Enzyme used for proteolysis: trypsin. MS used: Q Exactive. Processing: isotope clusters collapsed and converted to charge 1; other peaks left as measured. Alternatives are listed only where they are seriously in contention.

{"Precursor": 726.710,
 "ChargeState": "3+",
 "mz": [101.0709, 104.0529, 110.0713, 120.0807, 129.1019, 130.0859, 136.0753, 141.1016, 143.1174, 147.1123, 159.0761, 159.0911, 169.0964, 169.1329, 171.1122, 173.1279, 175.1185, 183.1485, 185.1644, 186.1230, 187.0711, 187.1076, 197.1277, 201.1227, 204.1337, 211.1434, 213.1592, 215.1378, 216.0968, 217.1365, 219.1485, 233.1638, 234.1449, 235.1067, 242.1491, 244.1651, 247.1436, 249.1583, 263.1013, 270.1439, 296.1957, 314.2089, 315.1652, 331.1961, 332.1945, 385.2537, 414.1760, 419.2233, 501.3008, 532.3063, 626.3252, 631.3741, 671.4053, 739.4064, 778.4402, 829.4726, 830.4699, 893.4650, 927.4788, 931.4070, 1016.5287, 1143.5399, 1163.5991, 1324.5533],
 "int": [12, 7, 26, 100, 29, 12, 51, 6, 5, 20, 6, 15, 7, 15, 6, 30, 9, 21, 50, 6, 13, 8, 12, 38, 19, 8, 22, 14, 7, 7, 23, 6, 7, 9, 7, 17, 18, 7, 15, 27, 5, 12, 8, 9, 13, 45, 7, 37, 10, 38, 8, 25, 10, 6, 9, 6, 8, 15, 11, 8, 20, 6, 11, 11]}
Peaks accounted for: immonium Q = 101.07; immonium H = 110.07; immonium F = 120.08; y1-H2O+ = 129.10; y1-NH3+ = 130.09; y1+ = 147.11; a2+ = 185.16; y2-H2O+ = 186.12; y2-NH3+ = 187.11; y2+ = 204.13; b2+ = 213.16; y3-NH3+ = 315.17; y3+ = 332.19; internal FEH = 414.18; y4+ = 419.22; y5+ = 532.31; b5+ = 626.33; y6+ = 631.37; b6+ = 739.41; y7+ = 778.44; y8+ = 893.47
Possible peptides:
1) IVFEHITTSDAADFVLSQGK (0.99)
Modifications: none; Molecular formula: C98H152N24O32; Monoisotopic mass: 2177.1004 Da; Backbone bonds with an ion: 11 of 19; Order not fixed by the main ion series: I1-V2, F3-H5, T7-A12